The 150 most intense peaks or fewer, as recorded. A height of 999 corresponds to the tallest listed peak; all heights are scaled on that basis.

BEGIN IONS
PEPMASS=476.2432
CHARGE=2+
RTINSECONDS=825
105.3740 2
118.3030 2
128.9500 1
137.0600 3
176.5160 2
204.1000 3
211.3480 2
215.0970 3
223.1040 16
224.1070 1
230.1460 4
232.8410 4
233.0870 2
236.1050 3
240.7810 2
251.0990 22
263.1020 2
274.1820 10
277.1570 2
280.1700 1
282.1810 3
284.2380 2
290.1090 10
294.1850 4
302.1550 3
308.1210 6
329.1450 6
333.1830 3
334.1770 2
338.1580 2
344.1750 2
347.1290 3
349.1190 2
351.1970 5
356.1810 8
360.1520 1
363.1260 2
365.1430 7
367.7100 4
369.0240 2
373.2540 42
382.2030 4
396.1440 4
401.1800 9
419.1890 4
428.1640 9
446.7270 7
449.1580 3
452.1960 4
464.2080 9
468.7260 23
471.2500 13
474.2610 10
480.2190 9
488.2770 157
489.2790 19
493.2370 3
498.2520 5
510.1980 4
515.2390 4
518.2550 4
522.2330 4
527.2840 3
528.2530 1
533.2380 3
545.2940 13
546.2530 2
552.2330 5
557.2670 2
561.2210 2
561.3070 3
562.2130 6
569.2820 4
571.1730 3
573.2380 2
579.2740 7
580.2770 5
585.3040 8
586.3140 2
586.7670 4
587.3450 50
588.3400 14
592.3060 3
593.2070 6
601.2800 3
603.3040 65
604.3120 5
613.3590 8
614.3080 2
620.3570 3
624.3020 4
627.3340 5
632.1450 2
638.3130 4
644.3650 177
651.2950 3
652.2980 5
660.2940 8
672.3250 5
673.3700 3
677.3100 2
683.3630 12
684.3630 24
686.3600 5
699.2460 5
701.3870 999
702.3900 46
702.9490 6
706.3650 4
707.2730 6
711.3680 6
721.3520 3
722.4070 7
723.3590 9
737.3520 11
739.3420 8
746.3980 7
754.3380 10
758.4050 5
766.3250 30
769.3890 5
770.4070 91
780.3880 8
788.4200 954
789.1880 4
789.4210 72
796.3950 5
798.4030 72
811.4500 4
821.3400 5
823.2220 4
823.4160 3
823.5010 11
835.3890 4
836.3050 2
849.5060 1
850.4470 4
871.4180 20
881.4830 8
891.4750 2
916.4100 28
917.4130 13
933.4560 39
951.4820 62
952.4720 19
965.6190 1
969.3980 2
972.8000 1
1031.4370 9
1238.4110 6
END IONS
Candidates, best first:
- YSGGVDVVR (99%)
Chemical formula: C41H66N12O14
Monoisotopic mass: 950.4821 Da
Intensity explained: 78%
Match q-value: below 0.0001
Source protein: Mitochondrial carrier (PDIGIT_LOCUS8118, A0A9W4XKK4)
Precursor neutral mass: 950.472 Da
Stretches of unproven order: V8-R9
Identified fragments: {"701.3870": "y7", "788.4200": "y8", "644.3650": "y6", "488.2770": "y4", "770.4070": "y8-H2O", "789.4210": "y8 isotope", "951.4820": "p", "587.3450": "y5", "702.3900": "y7 isotope", "373.2540": "y3", "684.3630": "y7-NH3", "251.0990": "b2", "489.2790": "y4 isotope", "223.1040": "a2", "471.2500": "y4-NH3", "274.1820": "y2", "290.1090": "b3-H2O", "464.2080": "b5", "660.2940": "b7-H2O", "365.1430": "b4", "308.1210": "b3", "627.3340": "y6-NH3", "351.1970": "y7(2+)", "347.1290": "b4-H2O", "561.2210": "b6-H2O", "233.0870": "b2-H2O", "224.1070": "a2 isotope"}

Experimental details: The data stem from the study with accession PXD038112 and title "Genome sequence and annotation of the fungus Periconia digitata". Material from Periconia digitata was analysed. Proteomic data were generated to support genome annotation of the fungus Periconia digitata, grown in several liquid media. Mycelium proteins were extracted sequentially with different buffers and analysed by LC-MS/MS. Conditions of this sample: strain: Y3 (CNCM I-4278); material: mycelium. Proteolysis: trypsin. Instrument = timsTOF Pro.